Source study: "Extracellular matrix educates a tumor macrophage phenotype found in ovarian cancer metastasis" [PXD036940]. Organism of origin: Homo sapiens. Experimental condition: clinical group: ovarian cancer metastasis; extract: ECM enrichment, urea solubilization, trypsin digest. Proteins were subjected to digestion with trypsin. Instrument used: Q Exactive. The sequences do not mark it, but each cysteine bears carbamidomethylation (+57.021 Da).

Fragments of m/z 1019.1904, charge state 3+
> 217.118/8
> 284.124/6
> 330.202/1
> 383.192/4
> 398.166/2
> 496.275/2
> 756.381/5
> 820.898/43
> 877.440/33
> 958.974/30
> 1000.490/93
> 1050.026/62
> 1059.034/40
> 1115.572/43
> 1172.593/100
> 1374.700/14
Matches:
* LGTIRPSSSVMNMHEIYTVLNPGEVLPT (0.90)
PTMs: none
Formula: C134H219N35O42S2
Monoisotopic mass: 3054.5518 Da
Error: -0.8 ppm
Explained intensity: 100%
Cleavages seen: 10 of 27
Taxon: Homo sapiens
Fragment annotation: y2 (217.118) | internal-PGE (284.124) | y3 (330.202) | internal-PGEV (383.192) | internal-NPGE (398.166) | internal-PGEVL (496.275) | b14 2+ (756.381) | b15 2+ (820.898) | b16 2+ (877.440) | b17 2+ (958.974) | b18-H2O 2+ (1000.490) | b19-H2O 2+ (1050.026) | b19 2+ (1059.034) | b20 2+ (1115.572) | b21 2+ (1172.593) | b13 (1374.700)